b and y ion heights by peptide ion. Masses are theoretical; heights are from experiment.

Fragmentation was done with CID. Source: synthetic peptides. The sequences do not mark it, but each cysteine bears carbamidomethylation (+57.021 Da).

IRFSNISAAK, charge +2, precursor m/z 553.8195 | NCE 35
960.526 [100] = b9
889.489 [64] = b8
837.446 [28] = y8
376.219 [27] = y4
731.420 [25] = b6
218.150 [23] = y2
818.452 [23] = b7
480.767 [16] = b9^2
497.277 [15] = y9^2
289.187 [15] = y3
489.303 [13] = y5
618.336 [12] = b5
690.378 [10] = y7
409.730 [9] = b7^2
270.192 [9] = b2
445.248 [8] = b8^2
504.293 [6] = b4
419.227 [5] = y8^2
366.214 [4] = b6^2
603.346 [3] = y6
417.261 [2] = b3
245.155 [1] = y5^2
302.177 [1] = y6^2

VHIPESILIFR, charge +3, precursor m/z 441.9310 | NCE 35
435.271 [100] = y3
548.355 [91] = y4
388.719 [78] = b7^2
274.681 [49] = y4^2
776.430 [49] = b7
322.187 [41] = y2
501.803 [38] = b9^2
374.739 [28] = y6^2
663.346 [21] = b6
331.223 [12] = y5^2
576.314 [9] = b5
332.177 [7] = b6^2
889.514 [6] = b8
218.139 [6] = y3^2
575.337 [3] = b10^2
661.440 [3] = y5
487.787 [2] = y8^2
175.119 [2] = y1
350.219 [1] = b3
288.661 [1] = b5^2
237.135 [1] = b2
748.472 [1] = y6
544.329 [1] = y9^2
1002.598 [1] = b9
224.139 [1] = b4^2
612.859 [1] = y10^2
447.271 [1] = b4

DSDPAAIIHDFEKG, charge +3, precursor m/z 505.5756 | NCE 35
599.317 [100] = y11^2
656.830 [68] = y12^2
318.093 [17] = b3
479.753 [12] = y8^2
480.245 [12] = y4
460.727 [11] = b9^2
486.183 [11] = b5
203.066 [9] = b2
550.790 [7] = y10^2
423.211 [6] = y7^2
415.146 [6] = b4
670.304 [5] = b7
700.346 [3] = y13^2
720.344 [3] = b13^2
783.388 [2] = b8
515.272 [2] = y9^2
595.272 [2] = y5
557.220 [2] = b6
204.134 [1] = y2
845.415 [1] = y7
298.140 [1] = y5^2
732.331 [1] = y6
333.177 [1] = y3
518.241 [1] = b10^2
958.499 [1] = y8
1029.536 [1] = y9
920.447 [1] = b9
167.092 [1] = y3^2

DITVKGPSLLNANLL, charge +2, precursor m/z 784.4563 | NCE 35
718.909 [100] = b14^2
662.367 [28] = b13^2
670.401 [22] = y13^2
1011.583 [20] = y10
1139.678 [17] = y11
911.520 [16] = b9
1024.604 [16] = b10
1323.727 [11] = b13
657.393 [11] = y6
1209.684 [9] = b12
954.562 [8] = y9
1138.647 [8] = b11
770.477 [8] = y7
544.309 [7] = y5
605.346 [7] = b12^2
557.329 [7] = b5
619.877 [7] = y12^2
429.234 [7] = b4
614.351 [6] = b6
1339.794 [5] = y13
245.186 [4] = y2
711.404 [4] = b7
330.166 [3] = b3
798.436 [3] = b8
569.827 [3] = b11^2
570.343 [3] = y11^2
430.266 [3] = y4
359.229 [3] = y3
1238.747 [2] = y12
229.118 [2] = b2
456.263 [1] = b9^2
356.205 [1] = b7^2
857.509 [1] = y8
1436.811 [1] = b14

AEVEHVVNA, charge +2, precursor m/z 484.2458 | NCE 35
439.722 [100] = b8^2
764.394 [98] = b7
204.098 [39] = y2
767.405 [24] = y7
201.087 [18] = b2
665.325 [12] = b6
382.701 [10] = b7^2
878.437 [8] = b8
668.336 [6] = y6
384.206 [4] = y7^2
448.727 [4] = y8^2
303.166 [4] = y3
539.294 [3] = y5
566.257 [3] = b5
300.155 [3] = b3
429.198 [2] = b4
402.235 [2] = y4
896.447 [1] = y8
333.166 [1] = b6^2
270.150 [1] = y5^2

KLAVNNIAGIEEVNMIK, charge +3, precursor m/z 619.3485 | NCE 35
855.466 [100] = b16^2
862.434 [73] = y7
733.391 [57] = y6
733.404 [57] = b14^2
562.327 [44] = b11^2
497.806 [39] = b10^2
798.924 [37] = b15^2
505.280 [33] = y4
604.349 [33] = y5
1032.539 [30] = y9
676.383 [23] = b13^2
824.499 [22] = b8
640.378 [21] = b6
412.292 [20] = b4
412.753 [20] = b8^2
488.263 [19] = y8^2
881.520 [19] = b9
753.462 [19] = b7
516.773 [18] = y9^2
1103.577 [18] = y10
552.292 [18] = y10^2
377.235 [17] = b7^2
994.604 [16] = b10
722.877 [14] = y13^2
431.721 [13] = y7^2
441.264 [11] = b9^2
391.237 [11] = y3
608.834 [9] = y11^2
260.197 [9] = y2
864.472 [9] = y16^2
626.848 [7] = b12^2
367.199 [7] = y6^2
526.335 [6] = b5
807.930 [4] = y15^2
320.692 [4] = b6^2
975.518 [3] = y8
313.223 [3] = b3
242.186 [2] = b2
772.411 [1] = y14^2
1252.690 [1] = b12
1123.647 [1] = b11
1465.801 [1] = b14

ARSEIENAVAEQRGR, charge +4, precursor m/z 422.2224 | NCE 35
500.768 [100] = y9^2
443.746 [36] = y8^2
444.220 [36] = b4
557.304 [22] = b5
565.289 [16] = y10^2
686.347 [7] = b6
686.352 [7] = y12^2
323.175 [6] = y5^2
485.583 [5] = b13^3
485.751 [5] = b9^2
400.698 [4] = b7^2
258.654 [4] = y4^2
272.488 [2] = y7^3
871.427 [2] = b8
296.167 [1] = y8^3
457.904 [1] = y12^3
800.390 [1] = b7
358.694 [1] = y6^2
521.270 [1] = b10^2
315.178 [1] = b3
228.146 [1] = b2
130.085 [1] = y3^3
175.119 [1] = y1
585.791 [1] = b11^2
516.300 [1] = y4
158.092 [1] = b3^2
504.590 [1] = b14^3
222.614 [1] = b4^2
621.831 [1] = y11^2
388.242 [1] = y3
649.820 [1] = b12^2
232.140 [1] = y2
239.465 [1] = y6^3
377.195 [1] = y10^3
414.890 [1] = y11^3
970.495 [1] = b9
729.868 [1] = y13^2
716.380 [1] = y6
756.382 [1] = b14^2
886.485 [1] = y8

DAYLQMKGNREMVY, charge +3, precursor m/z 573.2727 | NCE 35
766.373 [100] = y12^2
768.869 [98] = b13^2
684.842 [29] = y11^2
564.270 [22] = y9^2
719.334 [22] = b12^2
182.081 [13] = y1
628.300 [12] = y10^2
350.135 [8] = b3
463.219 [5] = b4
653.814 [5] = b11^2
187.071 [4] = b2
722.318 [4] = b6
498.750 [3] = y8^2
697.334 [3] = y5
589.293 [3] = b10^2
868.398 [3] = y7
591.277 [3] = b5
281.150 [2] = y2
454.221 [2] = b8^2
425.710 [2] = b7^2
801.892 [2] = y13^2
850.413 [1] = b7
412.190 [1] = y3
406.192 [1] = y6^2
434.703 [1] = y7^2
811.377 [1] = y6
907.434 [1] = b8
349.171 [1] = y5^2
996.493 [1] = y8
1177.578 [1] = b10

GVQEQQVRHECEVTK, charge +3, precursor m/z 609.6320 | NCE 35
835.899 [100] = y13^2
771.870 [72] = y12^2
707.349 [26] = y11^2
790.368 [16] = b13^2
529.756 [15] = y8^2
840.892 [14] = b14^2
643.320 [14] = y10^2
740.833 [10] = b12^2
579.290 [6] = y9^2
636.302 [4] = y5
902.404 [4] = y7
285.156 [3] = b3
765.345 [3] = y6
414.198 [3] = b4
531.776 [3] = b9^2
596.297 [3] = b10^2
347.229 [2] = y3
451.705 [2] = y7^2
769.384 [2] = b7
676.312 [1] = b11^2
925.485 [1] = b8
248.160 [1] = y2
542.257 [1] = b5
670.315 [1] = b6
476.271 [1] = y4
1058.505 [1] = y8
463.246 [1] = b8^2
1062.544 [1] = b9
1157.573 [1] = y9
318.655 [1] = y5^2
383.176 [1] = y6^2
885.434 [1] = y14^2
1191.587 [1] = b10

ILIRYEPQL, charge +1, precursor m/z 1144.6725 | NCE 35
788.466 [100] = b6
1031.588 [90] = y8
496.361 [19] = b4
1013.578 [12] = b8
659.424 [12] = b5
357.213 [4] = y3
918.504 [4] = y7
805.420 [3] = y6
885.519 [1] = b7
340.259 [1] = b3
486.256 [1] = y4
649.319 [1] = y5